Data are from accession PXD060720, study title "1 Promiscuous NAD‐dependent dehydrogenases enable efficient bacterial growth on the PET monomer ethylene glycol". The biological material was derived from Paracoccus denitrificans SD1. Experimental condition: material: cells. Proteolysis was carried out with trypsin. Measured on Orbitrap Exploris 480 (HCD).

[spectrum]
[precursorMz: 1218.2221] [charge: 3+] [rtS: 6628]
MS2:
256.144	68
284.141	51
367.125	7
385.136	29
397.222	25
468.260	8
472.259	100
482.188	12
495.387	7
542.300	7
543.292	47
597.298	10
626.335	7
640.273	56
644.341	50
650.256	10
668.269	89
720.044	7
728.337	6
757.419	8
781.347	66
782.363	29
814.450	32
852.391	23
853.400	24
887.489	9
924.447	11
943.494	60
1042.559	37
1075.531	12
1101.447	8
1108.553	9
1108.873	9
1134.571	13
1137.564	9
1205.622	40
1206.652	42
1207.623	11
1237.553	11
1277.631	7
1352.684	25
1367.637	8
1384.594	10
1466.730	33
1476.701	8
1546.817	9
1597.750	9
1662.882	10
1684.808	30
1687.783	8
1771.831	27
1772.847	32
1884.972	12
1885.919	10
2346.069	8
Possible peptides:
1. [Gln->pyro-Glu]-QDGTPWLAEGQAASDEELSSMNFYVEGITAPMPK, probability 99%
PTMs: cyclisation to pyroglutamate on the N-terminus
Chemical formula: C160H238N38O56S2
Cleavages seen: 19 of 33
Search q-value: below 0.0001
Protein match: Nucleoside-binding protein (Pden_1766, A1B2W9)
Organism: Paracoccus denitrificans
Measured neutral mass: 3651.644 Da
Order not shown by the fragments: Q1-T4, E9-A12, A13-L18, P31-K34
Matched peaks: 472.259 y4, 668.269 b6, 256.144 internal PW-CO, 781.347 b7, 943.494 y9, 640.273 a6, 284.141 internal PW, 644.341 y6, 543.292 y5, 1205.622 y11, 1042.559 y10, 1466.730 y13, 814.450 y8, 1772.847 y16 M+1, 1684.808 y15, 385.136 b4, 1771.831 y16, 1352.684 y12, 397.222 internal PWL, 853.400 b8 M+1, 852.391 b8, 482.188 b5, 1237.553 b12, 597.298 internal PWLAE, 650.256 b6-H2O, 1597.750 y14, 468.260 internal PWLA, 757.419 y7, 367.125 b4-H2O, 626.335 y6-H2O